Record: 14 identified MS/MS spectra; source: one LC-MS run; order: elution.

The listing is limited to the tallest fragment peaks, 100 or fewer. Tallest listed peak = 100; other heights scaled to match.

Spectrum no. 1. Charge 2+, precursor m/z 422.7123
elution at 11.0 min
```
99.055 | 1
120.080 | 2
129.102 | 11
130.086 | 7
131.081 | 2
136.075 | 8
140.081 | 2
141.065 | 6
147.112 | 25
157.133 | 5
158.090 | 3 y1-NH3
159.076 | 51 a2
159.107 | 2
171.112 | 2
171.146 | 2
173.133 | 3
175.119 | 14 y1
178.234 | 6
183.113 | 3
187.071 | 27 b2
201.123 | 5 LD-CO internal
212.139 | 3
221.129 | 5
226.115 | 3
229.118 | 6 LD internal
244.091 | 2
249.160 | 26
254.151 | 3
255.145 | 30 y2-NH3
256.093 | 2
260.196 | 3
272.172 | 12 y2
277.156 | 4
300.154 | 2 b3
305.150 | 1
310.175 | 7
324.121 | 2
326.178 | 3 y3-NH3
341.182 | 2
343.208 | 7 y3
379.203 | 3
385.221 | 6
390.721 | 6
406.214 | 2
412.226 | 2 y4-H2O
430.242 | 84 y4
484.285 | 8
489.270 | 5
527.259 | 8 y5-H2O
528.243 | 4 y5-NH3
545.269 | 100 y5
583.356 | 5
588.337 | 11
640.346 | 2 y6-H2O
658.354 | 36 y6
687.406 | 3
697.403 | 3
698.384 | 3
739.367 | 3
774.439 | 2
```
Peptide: DALDSAPR
Assignment confidence: 99%
Precursor error: +1.7 ppm; From protein: Uncharacterized protein (I4F81_000068, A0ACC3BIW6); Stretches of unproven order: D1-A2
Looks chimeric with: ASVVDQVK (2+, m/z 423.24): y1 147.112, y4 489.270, y5 588.337, y6 687.406, y7 774.439

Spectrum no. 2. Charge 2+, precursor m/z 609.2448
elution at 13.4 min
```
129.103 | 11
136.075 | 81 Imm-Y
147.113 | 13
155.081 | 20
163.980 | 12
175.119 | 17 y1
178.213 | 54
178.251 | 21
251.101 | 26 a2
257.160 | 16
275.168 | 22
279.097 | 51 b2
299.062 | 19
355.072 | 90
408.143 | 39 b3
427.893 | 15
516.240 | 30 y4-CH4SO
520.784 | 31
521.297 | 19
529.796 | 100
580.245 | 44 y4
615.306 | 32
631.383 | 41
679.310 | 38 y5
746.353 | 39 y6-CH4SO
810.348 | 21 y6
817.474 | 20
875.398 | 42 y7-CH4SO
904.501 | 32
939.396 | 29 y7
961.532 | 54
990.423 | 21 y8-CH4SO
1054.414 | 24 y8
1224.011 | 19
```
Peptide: YDEMVEEM(ox)R
Assignment confidence: 99%
Precursor error: +0.8 ppm; Stretches of unproven order: E6-M8

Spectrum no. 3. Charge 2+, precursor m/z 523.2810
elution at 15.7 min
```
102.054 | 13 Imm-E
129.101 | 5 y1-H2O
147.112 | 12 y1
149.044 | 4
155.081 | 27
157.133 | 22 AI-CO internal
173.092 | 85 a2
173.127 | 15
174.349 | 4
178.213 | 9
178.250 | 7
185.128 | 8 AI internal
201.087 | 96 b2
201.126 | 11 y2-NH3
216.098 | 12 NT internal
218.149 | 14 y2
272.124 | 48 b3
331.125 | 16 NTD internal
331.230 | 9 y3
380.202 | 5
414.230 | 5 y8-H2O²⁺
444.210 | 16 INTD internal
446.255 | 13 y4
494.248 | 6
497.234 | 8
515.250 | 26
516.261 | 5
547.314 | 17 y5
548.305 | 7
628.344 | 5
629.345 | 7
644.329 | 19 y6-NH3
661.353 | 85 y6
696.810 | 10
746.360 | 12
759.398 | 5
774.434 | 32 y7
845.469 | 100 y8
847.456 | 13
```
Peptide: AEAINTDIAK
Assignment confidence: 99%
Precursor error: +2.2 ppm; From protein: Uncharacterized protein (I4F81_010888, A0ACC3CDQ0); Stretches of unproven order: A1-E2

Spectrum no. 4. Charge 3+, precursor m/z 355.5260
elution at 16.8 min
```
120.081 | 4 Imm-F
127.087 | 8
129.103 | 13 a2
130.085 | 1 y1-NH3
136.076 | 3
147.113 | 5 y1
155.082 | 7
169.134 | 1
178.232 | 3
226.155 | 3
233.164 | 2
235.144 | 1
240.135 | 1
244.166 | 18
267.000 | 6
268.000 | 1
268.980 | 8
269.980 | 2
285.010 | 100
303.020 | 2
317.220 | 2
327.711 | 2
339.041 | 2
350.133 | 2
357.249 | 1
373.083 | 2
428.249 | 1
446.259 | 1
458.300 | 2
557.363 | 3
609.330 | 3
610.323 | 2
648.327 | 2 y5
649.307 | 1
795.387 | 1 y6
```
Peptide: GVLFEDEKK
Assignment confidence: 90%
Precursor error: +1.1 ppm; From protein: Uncharacterized protein (I4F81_011311, A0ACC3CG33); Stretches of unproven order: G1-L3, E5-K8

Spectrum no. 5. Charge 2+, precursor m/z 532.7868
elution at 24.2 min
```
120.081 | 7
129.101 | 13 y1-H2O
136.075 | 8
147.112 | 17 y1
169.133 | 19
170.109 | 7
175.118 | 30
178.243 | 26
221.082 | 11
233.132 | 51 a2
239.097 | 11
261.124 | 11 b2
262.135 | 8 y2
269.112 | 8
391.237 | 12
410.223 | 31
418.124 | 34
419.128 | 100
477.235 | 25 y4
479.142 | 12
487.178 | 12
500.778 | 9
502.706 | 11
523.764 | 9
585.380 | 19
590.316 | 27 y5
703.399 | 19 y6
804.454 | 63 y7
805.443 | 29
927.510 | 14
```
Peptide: M(ox)ITILSQDK
Assignment confidence: 99%
Precursor error: +0.7 ppm; Stretches of unproven order: M1-I2, S6-Q7

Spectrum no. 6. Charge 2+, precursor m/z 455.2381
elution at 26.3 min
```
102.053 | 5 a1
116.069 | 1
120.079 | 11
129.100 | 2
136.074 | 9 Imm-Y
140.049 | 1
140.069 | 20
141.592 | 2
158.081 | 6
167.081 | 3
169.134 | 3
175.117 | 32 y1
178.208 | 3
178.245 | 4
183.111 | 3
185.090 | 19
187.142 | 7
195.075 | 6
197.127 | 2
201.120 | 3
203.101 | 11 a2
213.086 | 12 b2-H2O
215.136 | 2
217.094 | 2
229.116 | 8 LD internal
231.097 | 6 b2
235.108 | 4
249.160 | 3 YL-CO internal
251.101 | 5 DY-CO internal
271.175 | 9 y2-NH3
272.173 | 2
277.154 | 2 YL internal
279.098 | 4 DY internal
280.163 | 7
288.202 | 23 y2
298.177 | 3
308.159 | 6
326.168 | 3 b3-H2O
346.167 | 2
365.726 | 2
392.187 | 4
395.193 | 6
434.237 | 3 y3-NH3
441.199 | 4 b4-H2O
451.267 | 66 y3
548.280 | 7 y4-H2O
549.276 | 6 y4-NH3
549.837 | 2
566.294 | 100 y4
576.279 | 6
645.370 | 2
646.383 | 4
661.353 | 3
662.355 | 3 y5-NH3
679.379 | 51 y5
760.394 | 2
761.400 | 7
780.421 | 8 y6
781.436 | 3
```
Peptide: ETLDYLR
Assignment confidence: 99%
Precursor error: +1.4 ppm; From protein: Uncharacterized protein (I4F81_012578, A0ACC3CJH4); Stretches of unproven order: none

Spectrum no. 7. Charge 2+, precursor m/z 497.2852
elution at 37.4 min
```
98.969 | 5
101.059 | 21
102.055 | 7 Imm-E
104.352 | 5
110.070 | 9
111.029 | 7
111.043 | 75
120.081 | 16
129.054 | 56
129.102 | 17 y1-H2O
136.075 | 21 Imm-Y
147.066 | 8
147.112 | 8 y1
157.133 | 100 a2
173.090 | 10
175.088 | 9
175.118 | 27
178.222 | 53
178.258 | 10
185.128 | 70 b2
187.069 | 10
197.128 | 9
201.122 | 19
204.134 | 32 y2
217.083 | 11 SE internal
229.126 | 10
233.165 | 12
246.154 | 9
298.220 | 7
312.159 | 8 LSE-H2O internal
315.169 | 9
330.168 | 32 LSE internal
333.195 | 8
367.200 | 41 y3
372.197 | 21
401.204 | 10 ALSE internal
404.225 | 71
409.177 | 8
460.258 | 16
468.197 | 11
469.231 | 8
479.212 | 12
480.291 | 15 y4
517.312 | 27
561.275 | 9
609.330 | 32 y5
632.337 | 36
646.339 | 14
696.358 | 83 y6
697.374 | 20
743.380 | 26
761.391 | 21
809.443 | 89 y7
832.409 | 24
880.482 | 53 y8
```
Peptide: LALSELYGK
Assignment confidence: 99%
Precursor error: +1.6 ppm; Stretches of unproven order: none

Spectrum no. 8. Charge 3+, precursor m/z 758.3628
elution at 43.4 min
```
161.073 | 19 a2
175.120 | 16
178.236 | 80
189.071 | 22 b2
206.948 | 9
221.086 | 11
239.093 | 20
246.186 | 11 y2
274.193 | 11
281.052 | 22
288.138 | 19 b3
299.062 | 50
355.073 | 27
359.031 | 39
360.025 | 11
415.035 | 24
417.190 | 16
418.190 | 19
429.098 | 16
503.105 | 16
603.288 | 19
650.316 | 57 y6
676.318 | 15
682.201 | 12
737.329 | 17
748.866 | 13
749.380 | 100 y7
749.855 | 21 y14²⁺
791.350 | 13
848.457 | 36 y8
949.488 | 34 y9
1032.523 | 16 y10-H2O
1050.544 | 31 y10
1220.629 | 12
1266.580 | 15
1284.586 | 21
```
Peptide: GMVESTAVDVSM(ox)TTVVGDTMVK
Assignment confidence: 85%
Precursor error: +1.3 ppm; From protein: Uncharacterized protein (I4F81_009581, A0ACC3CAQ7); Stretches of unproven order: G1-M2, E4-V8, D9-M12, G17-M20, V21-K22

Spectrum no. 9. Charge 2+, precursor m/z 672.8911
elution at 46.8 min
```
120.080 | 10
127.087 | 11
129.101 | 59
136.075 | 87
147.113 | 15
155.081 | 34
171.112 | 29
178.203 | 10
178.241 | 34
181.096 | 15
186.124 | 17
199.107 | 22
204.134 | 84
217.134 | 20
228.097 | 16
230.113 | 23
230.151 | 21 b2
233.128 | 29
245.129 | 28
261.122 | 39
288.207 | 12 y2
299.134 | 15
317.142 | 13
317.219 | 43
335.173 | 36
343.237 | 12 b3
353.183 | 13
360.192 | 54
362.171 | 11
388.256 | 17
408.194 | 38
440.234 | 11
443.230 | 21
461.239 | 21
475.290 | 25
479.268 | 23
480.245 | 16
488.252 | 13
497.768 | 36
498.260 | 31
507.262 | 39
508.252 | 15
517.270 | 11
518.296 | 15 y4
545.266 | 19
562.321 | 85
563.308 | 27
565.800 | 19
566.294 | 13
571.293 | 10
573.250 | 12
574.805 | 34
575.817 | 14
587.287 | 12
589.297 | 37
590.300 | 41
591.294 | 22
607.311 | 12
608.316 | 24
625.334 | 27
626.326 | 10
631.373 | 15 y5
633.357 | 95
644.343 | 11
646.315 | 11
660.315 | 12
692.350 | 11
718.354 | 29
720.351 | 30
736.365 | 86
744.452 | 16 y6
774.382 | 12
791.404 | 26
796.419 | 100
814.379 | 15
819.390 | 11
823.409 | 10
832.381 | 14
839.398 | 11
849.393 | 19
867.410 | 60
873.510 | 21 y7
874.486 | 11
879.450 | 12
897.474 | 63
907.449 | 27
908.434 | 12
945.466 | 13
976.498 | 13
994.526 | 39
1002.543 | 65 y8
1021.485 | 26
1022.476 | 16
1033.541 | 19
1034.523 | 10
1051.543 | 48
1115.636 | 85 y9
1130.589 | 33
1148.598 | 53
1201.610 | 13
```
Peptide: TKIEELITELR
Assignment confidence: 90%
Precursor error: +1.2 ppm; From protein: Chaperone protein dnaK (dnaK, Q06W39); Stretches of unproven order: T1-K2, T8-E9, L10-R11
Looks chimeric with: FPYVTQMPGPTYASSAIGK (3+, m/z 672.34): y1 147.113, y2 204.134, b2 245.129, y3 317.219, y4 388.256, b3 408.194, y5 475.290, b4 507.262, y6 562.321, y7 633.357, b6 736.365, y8 796.419, b7 867.410, y9 897.474, y10 994.526, b9 1021.485, y11 1051.543, y12 1148.598

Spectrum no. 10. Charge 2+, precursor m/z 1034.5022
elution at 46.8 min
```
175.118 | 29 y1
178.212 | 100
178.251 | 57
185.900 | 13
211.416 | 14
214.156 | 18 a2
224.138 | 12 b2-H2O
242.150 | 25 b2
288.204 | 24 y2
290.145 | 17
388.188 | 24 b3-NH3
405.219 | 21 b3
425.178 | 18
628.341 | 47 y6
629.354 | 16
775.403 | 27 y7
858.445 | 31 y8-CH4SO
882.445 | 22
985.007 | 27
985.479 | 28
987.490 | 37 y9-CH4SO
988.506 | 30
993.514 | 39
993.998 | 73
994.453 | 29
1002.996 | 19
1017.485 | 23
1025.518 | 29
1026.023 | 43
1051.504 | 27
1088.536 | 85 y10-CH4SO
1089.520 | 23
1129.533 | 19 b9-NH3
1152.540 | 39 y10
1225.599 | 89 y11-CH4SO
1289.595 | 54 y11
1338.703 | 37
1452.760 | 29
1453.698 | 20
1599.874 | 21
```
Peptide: QLYFNLHTEM(ox)FPGGELR
Assignment confidence: 99%
Precursor error: +0.7 ppm; From protein: Uncharacterized protein (I4F81_000505, A0ACC3BJH0); Stretches of unproven order: Q1-L2, F4-L6, T8-M10, P12-E15

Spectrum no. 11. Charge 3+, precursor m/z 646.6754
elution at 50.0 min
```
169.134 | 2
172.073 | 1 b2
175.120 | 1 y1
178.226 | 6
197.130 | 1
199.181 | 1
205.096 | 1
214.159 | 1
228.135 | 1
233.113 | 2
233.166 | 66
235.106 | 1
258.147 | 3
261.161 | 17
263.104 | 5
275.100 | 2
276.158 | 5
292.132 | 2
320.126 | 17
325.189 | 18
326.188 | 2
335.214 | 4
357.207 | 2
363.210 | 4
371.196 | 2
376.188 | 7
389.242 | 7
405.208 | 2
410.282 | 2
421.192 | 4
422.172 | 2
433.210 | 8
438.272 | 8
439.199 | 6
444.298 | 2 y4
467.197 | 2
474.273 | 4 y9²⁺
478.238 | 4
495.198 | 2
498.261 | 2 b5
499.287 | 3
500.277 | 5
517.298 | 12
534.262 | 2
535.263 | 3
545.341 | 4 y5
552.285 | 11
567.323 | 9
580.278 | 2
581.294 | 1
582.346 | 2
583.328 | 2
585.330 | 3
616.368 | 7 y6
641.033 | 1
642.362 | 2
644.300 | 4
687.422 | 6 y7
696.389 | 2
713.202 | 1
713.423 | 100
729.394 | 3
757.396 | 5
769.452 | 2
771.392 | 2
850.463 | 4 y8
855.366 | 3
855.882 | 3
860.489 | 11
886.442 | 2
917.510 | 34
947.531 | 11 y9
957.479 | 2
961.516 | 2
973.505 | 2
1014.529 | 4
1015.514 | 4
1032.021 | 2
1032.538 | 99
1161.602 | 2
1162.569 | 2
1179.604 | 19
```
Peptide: GNLNVFSSTAPYAATGVLR
Assignment confidence: 90%
Precursor error: +1.9 ppm; From protein: Uncharacterized protein (I4F81_004665, A0ACC3BWL1); Stretches of unproven order: G1-N2, L3-V5, F6-A10, G16-L18

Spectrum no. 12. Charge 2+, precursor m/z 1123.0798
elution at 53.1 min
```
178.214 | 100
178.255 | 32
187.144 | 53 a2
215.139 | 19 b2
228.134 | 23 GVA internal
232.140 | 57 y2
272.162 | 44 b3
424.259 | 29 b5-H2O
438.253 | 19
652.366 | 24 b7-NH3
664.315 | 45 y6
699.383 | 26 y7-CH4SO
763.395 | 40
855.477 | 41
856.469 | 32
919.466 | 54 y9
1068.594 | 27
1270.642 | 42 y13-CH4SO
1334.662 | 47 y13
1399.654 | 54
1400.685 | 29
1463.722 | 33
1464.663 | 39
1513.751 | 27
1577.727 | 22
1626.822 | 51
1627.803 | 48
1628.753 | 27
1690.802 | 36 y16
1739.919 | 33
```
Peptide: TIGVALNLESDNVGVVLM(ox)GDGR
Assignment confidence: 90%
Precursor error: +1.4 ppm; Stretches of unproven order: T1-I2, V4-L6, N7-E9, S10-V13, G14-V16, L17-D20, G21-R22

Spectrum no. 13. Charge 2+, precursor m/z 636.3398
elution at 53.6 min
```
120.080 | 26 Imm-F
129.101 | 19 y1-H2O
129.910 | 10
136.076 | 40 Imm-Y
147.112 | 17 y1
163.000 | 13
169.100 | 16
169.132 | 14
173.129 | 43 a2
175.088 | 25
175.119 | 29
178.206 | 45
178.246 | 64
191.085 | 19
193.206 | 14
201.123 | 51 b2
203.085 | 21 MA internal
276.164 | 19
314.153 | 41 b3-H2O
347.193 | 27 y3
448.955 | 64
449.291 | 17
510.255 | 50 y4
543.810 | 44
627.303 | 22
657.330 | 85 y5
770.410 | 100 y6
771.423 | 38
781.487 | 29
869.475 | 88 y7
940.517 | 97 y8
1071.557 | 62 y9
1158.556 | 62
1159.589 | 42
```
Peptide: LSMAVLFYAEK
Assignment confidence: 99%
Precursor error: +1.5 ppm; From protein: Uncharacterized protein (I4F81_004899, A0ACC3BX61); Stretches of unproven order: L1-S2, A9-E10

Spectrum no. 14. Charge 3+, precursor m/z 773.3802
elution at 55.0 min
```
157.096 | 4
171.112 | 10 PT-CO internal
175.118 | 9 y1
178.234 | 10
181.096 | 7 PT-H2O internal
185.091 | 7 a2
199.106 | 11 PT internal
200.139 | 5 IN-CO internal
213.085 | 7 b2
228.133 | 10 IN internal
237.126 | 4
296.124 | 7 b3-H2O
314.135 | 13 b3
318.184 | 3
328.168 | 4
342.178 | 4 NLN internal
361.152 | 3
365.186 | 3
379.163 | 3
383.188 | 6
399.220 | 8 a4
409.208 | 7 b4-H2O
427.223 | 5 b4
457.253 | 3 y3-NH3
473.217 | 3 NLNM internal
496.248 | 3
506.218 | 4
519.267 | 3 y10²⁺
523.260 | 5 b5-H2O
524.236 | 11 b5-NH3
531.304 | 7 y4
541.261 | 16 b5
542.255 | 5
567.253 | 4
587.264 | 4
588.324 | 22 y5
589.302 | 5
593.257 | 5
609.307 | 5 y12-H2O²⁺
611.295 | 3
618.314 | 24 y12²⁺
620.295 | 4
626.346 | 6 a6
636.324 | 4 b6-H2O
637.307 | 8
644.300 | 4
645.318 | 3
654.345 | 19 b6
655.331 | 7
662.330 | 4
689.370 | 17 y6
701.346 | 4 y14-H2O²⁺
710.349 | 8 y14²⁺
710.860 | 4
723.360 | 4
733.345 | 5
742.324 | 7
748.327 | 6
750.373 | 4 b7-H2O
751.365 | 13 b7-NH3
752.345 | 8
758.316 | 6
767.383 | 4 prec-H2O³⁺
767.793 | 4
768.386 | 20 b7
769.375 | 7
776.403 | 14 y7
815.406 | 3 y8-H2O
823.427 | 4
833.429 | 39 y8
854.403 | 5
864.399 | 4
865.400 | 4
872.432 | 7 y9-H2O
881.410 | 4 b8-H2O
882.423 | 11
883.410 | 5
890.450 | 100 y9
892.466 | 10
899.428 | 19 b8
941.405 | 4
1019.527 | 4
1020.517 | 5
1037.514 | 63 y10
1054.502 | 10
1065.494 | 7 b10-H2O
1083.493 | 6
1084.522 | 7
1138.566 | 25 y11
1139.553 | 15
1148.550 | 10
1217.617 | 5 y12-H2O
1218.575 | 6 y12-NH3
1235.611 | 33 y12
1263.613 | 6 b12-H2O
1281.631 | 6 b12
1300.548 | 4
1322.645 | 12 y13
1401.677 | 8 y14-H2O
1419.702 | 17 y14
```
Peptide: PDTINLNMPSPTFGGSTGGWLR
Assignment confidence: 99%
Precursor error: +1.1 ppm; Stretches of unproven order: P1-D2, G19-L21

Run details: organism=Pyropia haitanensis. Freeze-dried thalli lysed in SDT buffer, acetone-precipitated, trypsin-digested, desalted; peptides fractionated and analysed by nano-LC (Easy-nLC 1200, PepMap C18) MS/MS on an Orbitrap Fusion Lumos; label-free quantification. Recorded for this sample: material: thalli; treatment: desiccation to 5% relative water content. The enzyme used for digestion was trypsin. Spectra were acquired by HCD fragmentation; the instrument was Orbitrap Fusion Lumos.